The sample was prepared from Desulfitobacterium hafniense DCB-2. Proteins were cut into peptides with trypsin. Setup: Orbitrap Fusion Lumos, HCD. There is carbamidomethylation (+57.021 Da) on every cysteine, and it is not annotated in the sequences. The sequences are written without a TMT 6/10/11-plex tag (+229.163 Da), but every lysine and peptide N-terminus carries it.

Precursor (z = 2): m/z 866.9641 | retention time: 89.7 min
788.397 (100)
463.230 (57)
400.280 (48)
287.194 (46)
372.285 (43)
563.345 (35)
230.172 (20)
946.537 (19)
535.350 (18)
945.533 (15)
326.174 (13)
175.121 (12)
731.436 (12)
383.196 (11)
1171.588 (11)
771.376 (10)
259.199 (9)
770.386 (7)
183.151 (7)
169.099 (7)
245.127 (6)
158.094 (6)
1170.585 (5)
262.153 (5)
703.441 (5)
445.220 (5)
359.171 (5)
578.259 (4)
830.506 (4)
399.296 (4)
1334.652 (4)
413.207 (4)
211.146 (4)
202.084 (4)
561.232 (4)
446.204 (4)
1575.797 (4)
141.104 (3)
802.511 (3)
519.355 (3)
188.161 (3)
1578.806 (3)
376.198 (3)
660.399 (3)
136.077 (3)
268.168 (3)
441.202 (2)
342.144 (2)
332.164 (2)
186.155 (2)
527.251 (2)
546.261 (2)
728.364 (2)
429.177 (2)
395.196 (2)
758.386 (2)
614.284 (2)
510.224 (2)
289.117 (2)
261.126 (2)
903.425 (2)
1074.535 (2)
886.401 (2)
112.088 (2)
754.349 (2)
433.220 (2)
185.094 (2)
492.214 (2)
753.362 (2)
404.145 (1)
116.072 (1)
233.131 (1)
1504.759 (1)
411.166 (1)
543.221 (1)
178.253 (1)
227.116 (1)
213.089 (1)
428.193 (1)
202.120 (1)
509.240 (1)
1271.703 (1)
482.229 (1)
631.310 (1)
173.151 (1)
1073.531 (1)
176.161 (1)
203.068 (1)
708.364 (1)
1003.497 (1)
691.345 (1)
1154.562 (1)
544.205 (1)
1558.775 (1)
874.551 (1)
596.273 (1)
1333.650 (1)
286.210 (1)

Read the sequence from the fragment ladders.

Taking the precursor at m/z 866.9641 with its charge of 2+, we get a neutral mass of 1731.914 Da.

y series, reading in from the C-terminus, initial value water plus a proton (19.018):
y1 175.121: +156.103 = R
y2 262.153: +87.032 = S
y3 376.198: +114.045 = N
y4 463.230: +87.032 = S
y5 578.259: +115.029 = D
y6 691.345: +113.086 = L/I
y7 788.397: +97.052 = P
y8 903.425: +115.028 = D
y10 1073.531: +170.106 = a gap consistent with A + V, or G + L/I
y11 1170.585: +97.054 = P
y12 1333.650: +163.065 = Y
Subtracting the last y ion from MH+: 399.27 = a gap consistent with A + V, or G + L/I, after taking off the terminal +229.16

b ions, from the N-terminus, starting at a proton (1.007):
b1 287.194: +286.187 = G with the terminal +229.16
b2 400.280: +113.086 = L/I
b3 563.345: +163.065 = Y
b4 660.399: +97.054 = P
b5 731.436: +71.037 = A
b6 830.506: +99.070 = V
b7 945.533: +115.027 = D

The matched sequence, GIYPAVDPLDSNSR, has a theoretical mass of 1731.899 Da. The steps do not tell L from I, so the letters chosen there are not shown by the ladders.

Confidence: confident
Assignments: imm. R-NH3 = 112.088, imm. Y = 136.077, int. PA-CO = 141.104, y1-NH3 = 158.094, int. PA = 169.099, y1 = 175.121, int. PL-CO = 183.151, int. DP-CO = 185.094, int. SN = 202.084, int. DS = 203.068, int. PL = 211.146, int. DP = 213.089, intact tag = 230.172, int. YP-CO = 233.131, y2-NH3 = 245.127, a1 = 259.199, int. YP = 261.126, y2 = 262.153, int. PAV = 268.168, b1 = 287.194, int. SNS = 289.117, int. DPL = 326.174, int. YPA = 332.164, y3-NH3 = 359.171, a2 = 372.285, y3 = 376.198, int. PAVD = 383.196, b2 = 400.280, int. DSNS = 404.145, int. PLDS = 413.207, int. DPLD = 441.202, y4-H2O = 445.220, y4-NH3 = 446.204, y4 = 463.230, int. PLDSN = 527.251, a3 = 535.350, y5-NH3 = 561.232, b3 = 563.345, y5 = 578.259, int. PLDSNS = 614.284, b4 = 660.399, y6 = 691.345, a5 = 703.441, b5 = 731.436, y7-H2O = 770.386, y7-NH3 = 771.376, y7 = 788.397, a6 = 802.511, b6 = 830.506, y8-NH3 = 886.401, y8 = 903.425, b7 = 945.533, y10 = 1073.531, y11 = 1170.585, y12 = 1333.650